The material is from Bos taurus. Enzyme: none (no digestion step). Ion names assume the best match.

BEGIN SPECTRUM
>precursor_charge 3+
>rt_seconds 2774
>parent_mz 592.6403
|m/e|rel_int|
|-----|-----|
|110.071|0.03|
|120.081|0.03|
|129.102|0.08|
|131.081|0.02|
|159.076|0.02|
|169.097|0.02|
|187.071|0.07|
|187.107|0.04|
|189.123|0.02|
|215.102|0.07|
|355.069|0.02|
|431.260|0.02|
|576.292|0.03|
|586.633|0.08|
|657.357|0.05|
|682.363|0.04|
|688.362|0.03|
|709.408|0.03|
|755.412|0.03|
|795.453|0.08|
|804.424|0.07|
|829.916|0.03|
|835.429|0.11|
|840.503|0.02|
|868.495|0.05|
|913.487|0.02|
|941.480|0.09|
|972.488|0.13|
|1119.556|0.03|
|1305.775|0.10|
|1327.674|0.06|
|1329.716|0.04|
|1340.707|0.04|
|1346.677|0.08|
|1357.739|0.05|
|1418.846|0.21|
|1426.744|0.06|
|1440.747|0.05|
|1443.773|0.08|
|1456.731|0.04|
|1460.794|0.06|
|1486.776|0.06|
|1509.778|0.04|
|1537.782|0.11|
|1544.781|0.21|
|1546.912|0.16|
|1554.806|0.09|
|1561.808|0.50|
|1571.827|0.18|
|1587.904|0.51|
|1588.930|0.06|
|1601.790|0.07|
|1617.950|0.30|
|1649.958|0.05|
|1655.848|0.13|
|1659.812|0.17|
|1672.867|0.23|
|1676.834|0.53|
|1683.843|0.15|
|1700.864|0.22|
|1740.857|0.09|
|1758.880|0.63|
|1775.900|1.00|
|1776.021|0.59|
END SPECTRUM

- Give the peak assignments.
  1775.90 [parent] | 1676.83 [y14] | 1561.81 [y13] | 1672.87 [a14] | 1700.86 [b14] | 1544.78 [y13-NH3] | 1571.83 [b13] | 1659.81 [y14-NH3] | 1683.84 [b14-NH3] | 972.49 [y8] | 835.43 [y7] | 1554.81 [b13-NH3] | 941.48 [b8] | 1346.68 [y11] | 1443.77 [b12] | 586.63 [parent-H2O+++] | 187.07 [y2-H2O] | 215.10 [b2] | 804.42 [b7] | 1426.74 [b12-NH3] | 657.36 [b6] | 187.11 [a2] | 1329.72 [b11] | 120.08 [imm. F] | 688.36 [y6] | 110.07 [imm. H] | 829.92 [y14-H2O++] | 1119.56 [y9] | 913.49 [a8]

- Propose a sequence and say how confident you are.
  VDSKNIFHFKINQEG
Assignment confidence: 99%
Probable second peptide in the scan: GTAQIQRLIIAREHIG (3+, m/z 592.68): 159.08 [b2] | 189.12 [y2] | 682.36 [y6] | 755.41 [b7] | 868.50 [b8] | 1305.78 [y11] | 1546.91 [y13] | 1587.90 [b14] | 1617.95 [y14]